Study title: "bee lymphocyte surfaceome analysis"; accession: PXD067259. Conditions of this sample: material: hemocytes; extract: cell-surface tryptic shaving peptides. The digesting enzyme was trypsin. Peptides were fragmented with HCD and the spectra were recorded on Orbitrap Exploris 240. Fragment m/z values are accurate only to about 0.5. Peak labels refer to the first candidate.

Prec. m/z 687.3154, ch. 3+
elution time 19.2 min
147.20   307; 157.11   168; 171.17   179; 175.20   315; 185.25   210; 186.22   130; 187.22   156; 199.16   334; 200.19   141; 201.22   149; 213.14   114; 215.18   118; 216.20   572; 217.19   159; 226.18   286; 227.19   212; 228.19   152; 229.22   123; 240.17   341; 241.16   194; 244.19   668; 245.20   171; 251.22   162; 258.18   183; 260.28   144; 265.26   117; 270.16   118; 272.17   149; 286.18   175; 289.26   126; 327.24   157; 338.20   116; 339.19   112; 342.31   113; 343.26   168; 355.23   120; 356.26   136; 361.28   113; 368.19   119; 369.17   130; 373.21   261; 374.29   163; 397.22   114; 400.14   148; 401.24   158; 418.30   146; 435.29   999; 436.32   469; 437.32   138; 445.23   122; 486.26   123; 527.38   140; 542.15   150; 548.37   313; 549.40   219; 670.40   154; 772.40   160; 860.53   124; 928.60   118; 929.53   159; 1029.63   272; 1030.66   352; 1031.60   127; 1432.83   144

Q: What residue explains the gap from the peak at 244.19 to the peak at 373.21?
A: The peaks are 129.02 apart, matching glutamate (E) with residue mass 129.04.

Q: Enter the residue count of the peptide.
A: Its length is 17 residues.

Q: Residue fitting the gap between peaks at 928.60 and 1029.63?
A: It works out to 101.03, which fits threonine (T) (residue mass 101.05).

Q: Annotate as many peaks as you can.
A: 175.20 (y1), 338.20 (y2), 435.29 (y3), 548.37 (y4), 343.26 (y5^2), 928.60 (y7), 1029.63 (y8), 244.19 (b2), 373.21 (b3), 418.30 (y3-17), 226.18 (b2-18), 355.23 (b3-18), 356.26 (b3-17), 216.20 (a2)

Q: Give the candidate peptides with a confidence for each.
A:
  NEEQQSSDITNEHLPYR, probability 0.99

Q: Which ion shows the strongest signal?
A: m/z 435.29 is identified as y3, representing the last 3 residues (PYR), charge 1+.

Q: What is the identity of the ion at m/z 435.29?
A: m/z 435.29 is labelled y3, which refers to the last 3 residues (PYR), charge 1+.

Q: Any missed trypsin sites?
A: None were missed.

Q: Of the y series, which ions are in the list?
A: y1, y2, y3, y4, y5, y7 and y8.